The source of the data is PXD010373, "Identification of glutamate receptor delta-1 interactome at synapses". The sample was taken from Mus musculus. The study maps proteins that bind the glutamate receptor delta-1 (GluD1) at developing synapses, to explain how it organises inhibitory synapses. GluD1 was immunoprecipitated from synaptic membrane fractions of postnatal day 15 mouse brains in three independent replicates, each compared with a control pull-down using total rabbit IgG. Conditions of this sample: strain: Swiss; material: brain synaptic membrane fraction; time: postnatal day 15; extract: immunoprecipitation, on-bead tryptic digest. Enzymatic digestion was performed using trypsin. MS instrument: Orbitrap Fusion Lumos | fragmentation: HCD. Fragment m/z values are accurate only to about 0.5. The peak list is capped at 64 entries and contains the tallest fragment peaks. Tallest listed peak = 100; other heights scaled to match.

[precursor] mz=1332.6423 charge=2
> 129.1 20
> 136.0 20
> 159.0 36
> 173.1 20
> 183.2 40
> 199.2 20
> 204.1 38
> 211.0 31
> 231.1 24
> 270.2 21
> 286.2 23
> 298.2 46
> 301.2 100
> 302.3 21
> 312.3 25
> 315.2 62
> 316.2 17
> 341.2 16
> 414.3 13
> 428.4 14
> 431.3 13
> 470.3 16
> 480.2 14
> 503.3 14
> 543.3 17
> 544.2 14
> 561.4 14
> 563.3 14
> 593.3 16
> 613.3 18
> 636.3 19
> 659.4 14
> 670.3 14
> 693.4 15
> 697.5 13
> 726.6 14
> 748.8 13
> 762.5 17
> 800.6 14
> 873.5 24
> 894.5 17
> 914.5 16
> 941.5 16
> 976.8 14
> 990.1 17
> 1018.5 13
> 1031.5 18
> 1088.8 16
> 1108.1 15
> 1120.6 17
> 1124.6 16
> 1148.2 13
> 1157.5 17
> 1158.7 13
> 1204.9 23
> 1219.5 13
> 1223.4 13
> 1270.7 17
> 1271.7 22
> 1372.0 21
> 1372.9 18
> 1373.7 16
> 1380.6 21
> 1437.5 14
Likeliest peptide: WQYDVWSNDVTLANVMEAAGLPGK (0.90)
Modifications: none
Molecular formula: C120H178N30O37S
Theoretical neutral mass: 2663.2690 Da
Precursor error: +0.4 ppm
Intensity explained: 33%
Bond coverage: 10 of 23
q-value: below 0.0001
Precursor neutral mass: 2663.270 Da
Labelled peaks:
> 129.1 20 = y1-H2O
> 136.0 20 = Y immonium
> 159.0 36 = none
> 173.1 20 = none
> 183.2 40 = none
> 199.2 20 = none
> 204.1 38 = y2
> 211.0 31 = none
> 231.1 24 = none
> 270.2 21 = none
> 286.2 23 = none
> 298.2 46 = b2-NH3
> 301.2 100 = y3
> 302.3 21 = none
> 312.3 25 = none
> 315.2 62 = b2
> 316.2 17 = none
> 341.2 16 = none
> 414.3 13 = y4
> 428.4 14 = none
> 431.3 13 = none
> 470.3 16 = none
> 480.2 14 = none
> 503.3 14 = none
> 543.3 17 = none
> 544.2 14 = none
> 561.4 14 = none
> 563.3 14 = none
> 593.3 16 = b4
> 613.3 18 = y7
> 636.3 19 = none
> 659.4 14 = none
> 670.3 14 = none
> 693.4 15 = none
> 697.5 13 = none
> 726.6 14 = none
> 748.8 13 = none
> 762.5 17 = none
> 800.6 14 = none
> 873.5 24 = y9
> 894.5 17 = none
> 914.5 16 = none
> 941.5 16 = none
> 976.8 14 = none
> 990.1 17 = none
> 1018.5 13 = none
> 1031.5 18 = none
> 1088.8 16 = none
> 1108.1 15 = none
> 1120.6 17 = none
> 1124.6 16 = none
> 1148.2 13 = none
> 1157.5 17 = y12
> 1158.7 13 = none
> 1204.9 23 = none
> 1219.5 13 = none
> 1223.4 13 = none
> 1270.7 17 = y13
> 1271.7 22 = none
> 1372.0 21 = y14
> 1372.9 18 = y14 M+1
> 1373.7 16 = none
> 1380.6 21 = none
> 1437.5 14 = none